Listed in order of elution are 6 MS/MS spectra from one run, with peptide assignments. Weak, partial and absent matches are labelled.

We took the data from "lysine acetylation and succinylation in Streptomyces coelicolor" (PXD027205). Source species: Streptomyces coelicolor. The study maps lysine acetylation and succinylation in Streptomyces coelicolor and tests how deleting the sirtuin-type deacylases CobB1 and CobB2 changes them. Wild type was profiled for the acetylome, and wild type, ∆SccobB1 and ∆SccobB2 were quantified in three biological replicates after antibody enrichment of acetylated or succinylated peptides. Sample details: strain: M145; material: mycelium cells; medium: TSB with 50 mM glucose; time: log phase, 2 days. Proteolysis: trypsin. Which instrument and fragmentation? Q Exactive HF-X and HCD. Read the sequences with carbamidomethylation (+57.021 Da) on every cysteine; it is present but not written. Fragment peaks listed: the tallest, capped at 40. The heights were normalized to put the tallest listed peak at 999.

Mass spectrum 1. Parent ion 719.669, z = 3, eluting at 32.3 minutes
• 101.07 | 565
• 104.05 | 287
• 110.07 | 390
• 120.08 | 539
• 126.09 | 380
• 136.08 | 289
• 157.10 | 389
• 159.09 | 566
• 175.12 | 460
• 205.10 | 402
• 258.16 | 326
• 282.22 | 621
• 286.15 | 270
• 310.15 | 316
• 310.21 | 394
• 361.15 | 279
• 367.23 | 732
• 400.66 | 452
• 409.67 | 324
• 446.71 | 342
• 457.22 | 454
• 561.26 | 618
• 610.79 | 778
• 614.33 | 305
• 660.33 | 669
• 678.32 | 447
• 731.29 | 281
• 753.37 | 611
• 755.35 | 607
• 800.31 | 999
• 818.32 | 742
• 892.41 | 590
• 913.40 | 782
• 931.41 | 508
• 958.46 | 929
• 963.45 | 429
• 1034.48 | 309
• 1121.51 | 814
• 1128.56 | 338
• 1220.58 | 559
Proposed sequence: TMQLNVGGNMDFK(+43.01)NM(+15.99)LER [speculative, 35%]; or something unlisted [fair, 65%]
What each peak is: 101.07 Imm-Q, 104.05 Imm-M, 120.08 Imm-F, 175.12 y1, 205.10 a2, 286.15 y2-H2O, 361.15 b3, 457.22 b4-NH3, 614.33 y5-CH4SO, 678.32 y5

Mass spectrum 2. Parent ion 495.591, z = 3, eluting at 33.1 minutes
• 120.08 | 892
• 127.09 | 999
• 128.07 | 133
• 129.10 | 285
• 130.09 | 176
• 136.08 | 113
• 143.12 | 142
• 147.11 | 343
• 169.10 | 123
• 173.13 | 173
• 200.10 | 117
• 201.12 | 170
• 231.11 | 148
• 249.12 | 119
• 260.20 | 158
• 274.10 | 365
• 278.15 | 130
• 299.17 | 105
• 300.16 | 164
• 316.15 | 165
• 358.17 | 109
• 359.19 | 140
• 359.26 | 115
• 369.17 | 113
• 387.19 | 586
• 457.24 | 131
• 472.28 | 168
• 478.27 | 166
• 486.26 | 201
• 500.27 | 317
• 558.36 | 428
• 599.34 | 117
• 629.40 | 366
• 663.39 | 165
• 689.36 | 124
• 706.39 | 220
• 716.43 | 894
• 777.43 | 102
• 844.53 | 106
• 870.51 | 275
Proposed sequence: EFAVGGFAGK(+43.01)SLMK [tentative, 40%]; or something unlisted [tentative, 60%]
What each peak is: 120.08 Imm-F, 129.10 y1-H2O, 130.09 y1-NH3, 147.11 y1, 249.12 a2, 278.15 y2, 478.27 y4, 689.36 y6-NH3, 706.39 y6, 777.43 y7

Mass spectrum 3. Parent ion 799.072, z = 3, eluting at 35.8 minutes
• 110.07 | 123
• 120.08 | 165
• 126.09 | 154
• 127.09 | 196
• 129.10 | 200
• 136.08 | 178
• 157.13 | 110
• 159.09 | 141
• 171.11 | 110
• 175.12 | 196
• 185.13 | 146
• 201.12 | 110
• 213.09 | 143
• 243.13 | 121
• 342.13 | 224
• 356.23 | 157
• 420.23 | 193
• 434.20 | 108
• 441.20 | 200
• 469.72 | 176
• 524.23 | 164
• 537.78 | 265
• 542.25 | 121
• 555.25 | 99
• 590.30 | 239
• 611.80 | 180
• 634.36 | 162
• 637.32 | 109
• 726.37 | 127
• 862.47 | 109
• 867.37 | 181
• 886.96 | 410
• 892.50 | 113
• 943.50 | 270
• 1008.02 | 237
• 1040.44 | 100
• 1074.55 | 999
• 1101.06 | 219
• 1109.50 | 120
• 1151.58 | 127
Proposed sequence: LAK(+43.01)SYM(+15.99)NAGNLVPDEVTIAMAK [speculative, 35%]; or something unlisted [fair, 65%]
What each peak is: 129.10 y1-H2O, 136.08 Imm-Y, 157.13 a2, 185.13 b2, 201.12 y2-NH3, 213.09 PD internal, 342.13 PDE internal, 356.23 b3, 420.23 y4, 434.20 b7^2, 441.20 VPDE internal, 469.72 b8^2, 537.78 y10^2, 542.25 PDEVT internal, 555.25 b10^2, 611.80 b11^2, 634.36 y6, 862.47 y8, 1074.55 y10, 1109.50 b10

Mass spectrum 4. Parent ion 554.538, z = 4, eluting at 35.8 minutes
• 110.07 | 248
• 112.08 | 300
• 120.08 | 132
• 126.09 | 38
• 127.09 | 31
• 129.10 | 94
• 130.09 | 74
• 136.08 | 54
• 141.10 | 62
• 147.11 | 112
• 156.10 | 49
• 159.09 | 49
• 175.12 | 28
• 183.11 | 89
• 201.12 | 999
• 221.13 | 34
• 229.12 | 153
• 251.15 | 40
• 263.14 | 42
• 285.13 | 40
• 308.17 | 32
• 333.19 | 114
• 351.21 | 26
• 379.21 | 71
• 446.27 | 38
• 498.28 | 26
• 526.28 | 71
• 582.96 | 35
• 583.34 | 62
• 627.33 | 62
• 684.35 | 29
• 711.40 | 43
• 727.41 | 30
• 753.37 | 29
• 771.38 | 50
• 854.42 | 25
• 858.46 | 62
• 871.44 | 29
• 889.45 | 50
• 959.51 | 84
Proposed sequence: DLAGIHFTGSTK(+27.99)TFQHLWK [speculative, 35%]; or something unlisted [fair, 65%]
What each peak is: 110.07 Imm-H, 120.08 Imm-F, 129.10 y1-H2O, 130.09 y1-NH3, 147.11 y1, 159.09 Imm-W, 201.12 a2, 229.12 b2, 251.15 IH internal, 285.13 HF internal, 308.17 GIH internal, 333.19 y2, 379.21 QHL internal, 446.27 y3, 526.28 FQHL internal, 583.34 y4, 711.40 y5, 858.46 y6, 959.51 y7

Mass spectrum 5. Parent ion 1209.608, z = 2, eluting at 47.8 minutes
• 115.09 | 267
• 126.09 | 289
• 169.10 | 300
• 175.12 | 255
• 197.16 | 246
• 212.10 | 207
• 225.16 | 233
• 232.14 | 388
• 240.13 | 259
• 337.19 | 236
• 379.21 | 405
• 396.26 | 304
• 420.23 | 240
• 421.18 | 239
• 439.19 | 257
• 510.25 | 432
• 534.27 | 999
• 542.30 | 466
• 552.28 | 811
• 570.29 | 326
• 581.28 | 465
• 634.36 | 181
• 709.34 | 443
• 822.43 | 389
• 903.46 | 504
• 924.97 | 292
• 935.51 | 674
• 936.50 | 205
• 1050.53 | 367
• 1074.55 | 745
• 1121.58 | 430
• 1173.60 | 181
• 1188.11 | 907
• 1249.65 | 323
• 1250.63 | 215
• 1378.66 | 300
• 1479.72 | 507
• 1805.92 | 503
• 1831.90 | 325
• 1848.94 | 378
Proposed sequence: GGPSTGLPTK(+42.01)TEQADLLQAMFGR picked at isotope +1 [firm, 99%]
Backbone bonds with an ion: 15 of 22; Stretches of unproven order: G1-P3, S4-L7, P8-K10
What each peak is: 126.09 Imm-K(ac)-NH3, 175.12 y1, 212.10 b3, 232.14 y2, 379.21 y3, 439.19 b6-H2O, 510.25 y4, 552.28 b7-H2O, 570.29 b7, 581.28 y5, 709.34 y6, 822.43 y7, 935.51 y8, 1050.53 y9, 1121.58 y10, 1249.65 y11, 1378.66 y12, 1479.72 y13

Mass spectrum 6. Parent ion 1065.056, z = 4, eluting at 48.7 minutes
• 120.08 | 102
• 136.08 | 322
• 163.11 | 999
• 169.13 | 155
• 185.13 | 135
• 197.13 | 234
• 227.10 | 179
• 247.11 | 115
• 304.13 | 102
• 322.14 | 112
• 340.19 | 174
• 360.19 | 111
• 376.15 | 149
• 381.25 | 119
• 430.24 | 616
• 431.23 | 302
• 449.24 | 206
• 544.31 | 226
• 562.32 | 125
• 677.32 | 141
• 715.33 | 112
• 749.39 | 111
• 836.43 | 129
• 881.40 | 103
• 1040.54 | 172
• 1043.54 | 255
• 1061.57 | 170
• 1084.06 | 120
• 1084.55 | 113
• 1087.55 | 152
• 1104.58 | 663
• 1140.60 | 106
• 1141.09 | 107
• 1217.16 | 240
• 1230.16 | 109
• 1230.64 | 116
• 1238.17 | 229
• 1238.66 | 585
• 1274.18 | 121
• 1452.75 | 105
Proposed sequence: ALYTLPELPYDYSALAPVISPEIIELHHDK(+43.01)HHAAYVK [speculative, 25%]; or ALYTLPELPYDYSALAPVISPEIIELHHDKHHAAYVK(+43.01) [speculative, 5%]; or something unlisted [fair, 70%]
What each peak is, assuming the first: 136.08 Imm-Y, 185.13 b2, 304.13 YSA-H2O internal, 322.14 YSA internal, 340.19 LPE internal, 376.15 PYD internal, 381.25 LAPV internal, 431.23 b4-H2O, 449.24 b4, 544.31 b5-H2O, 562.32 b5, 715.33 PELPYD internal, 1040.54 y17^2, 1084.06 y18^2, 1140.60 y19^2, 1230.16 y21-NH3^2, 1238.66 y21^2, 1274.18 y22^2